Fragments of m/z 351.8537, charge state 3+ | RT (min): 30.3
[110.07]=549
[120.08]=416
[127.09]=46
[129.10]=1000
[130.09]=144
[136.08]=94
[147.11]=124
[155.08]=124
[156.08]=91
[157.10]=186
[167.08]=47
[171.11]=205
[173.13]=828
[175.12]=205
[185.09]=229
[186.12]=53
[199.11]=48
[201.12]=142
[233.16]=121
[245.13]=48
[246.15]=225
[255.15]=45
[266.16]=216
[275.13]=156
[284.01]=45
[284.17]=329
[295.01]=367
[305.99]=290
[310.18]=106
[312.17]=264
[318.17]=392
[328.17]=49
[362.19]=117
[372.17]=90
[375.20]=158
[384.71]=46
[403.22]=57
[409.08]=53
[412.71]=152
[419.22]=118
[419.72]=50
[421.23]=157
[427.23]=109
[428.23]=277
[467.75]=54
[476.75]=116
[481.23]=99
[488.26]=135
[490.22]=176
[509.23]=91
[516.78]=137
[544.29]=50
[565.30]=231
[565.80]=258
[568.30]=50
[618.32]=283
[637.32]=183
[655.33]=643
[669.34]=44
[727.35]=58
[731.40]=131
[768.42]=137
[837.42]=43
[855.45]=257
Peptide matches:
1) TPSISFHHK [confident]
Modified residues: none | Formula: C48H72N14O13 | Calculated monoisotopic mass: 1052.5403 Da | Bond coverage: 8 of 8
Annotation: 110.07 [Imm-H]; 120.08 [Imm-F]; 129.10 [y(1)-H2O]; 130.09 [y(1)-NH3]; 147.11 [y(1)]; 171.11 [a(2)]; 199.11 [b(2)]; 266.16 [y(2)-H2O]; 284.17 [y(2)]; 318.17 [y(8) 3+]; 328.17 [y(5) 2+]; 372.17 [internal-SFH]; 384.71 [y(6) 2+]; 403.22 [y(3)-H2O]; 419.22 [y(7)-H2O 2+]; 419.72 [y(7)-NH3 2+]; 421.23 [y(3)]; 428.23 [y(7) 2+]; 467.75 [y(8)-H2O 2+]; 476.75 [y(8) 2+]; 509.23 [internal-SFHH]; 568.30 [y(4)]; 637.32 [y(5)-H2O]; 655.33 [y(5)]; 669.34 [internal-PSISFH]; 768.42 [y(6)]; 855.45 [y(7)]

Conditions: Organism: Homo sapiens. The digest was prepared with trypsin. Fragmentation = HCD.